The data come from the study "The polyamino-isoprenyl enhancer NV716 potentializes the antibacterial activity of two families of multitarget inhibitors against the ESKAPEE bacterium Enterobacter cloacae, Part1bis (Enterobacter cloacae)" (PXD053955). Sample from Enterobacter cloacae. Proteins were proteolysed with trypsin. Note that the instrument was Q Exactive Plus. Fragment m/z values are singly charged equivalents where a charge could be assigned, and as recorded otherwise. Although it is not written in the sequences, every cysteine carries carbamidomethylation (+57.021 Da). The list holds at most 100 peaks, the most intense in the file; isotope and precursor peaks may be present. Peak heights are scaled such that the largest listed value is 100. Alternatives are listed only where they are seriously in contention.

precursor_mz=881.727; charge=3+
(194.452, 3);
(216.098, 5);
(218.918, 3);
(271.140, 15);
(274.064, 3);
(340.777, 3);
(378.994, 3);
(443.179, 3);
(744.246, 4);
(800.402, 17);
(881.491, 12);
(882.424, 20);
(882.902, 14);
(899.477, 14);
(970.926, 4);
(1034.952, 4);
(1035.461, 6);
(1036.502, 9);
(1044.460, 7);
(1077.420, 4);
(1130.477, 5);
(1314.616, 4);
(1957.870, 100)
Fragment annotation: 800.402 y7, 899.477 y8 +V, 1314.616 y11 +DYH, 1957.870 y17, 271.140 b3 +NGV, 970.926 y17-NH3++, 1034.952 y18-H2O++, 216.098 internal NT, 443.179 internal PTED, 1035.461 y18-H2O++ isotope
Peptide candidates:
1. NGVNTAEPTEDNSDYHVTTSQHAR, about even
Precursor neutral mass: 2642.159 Da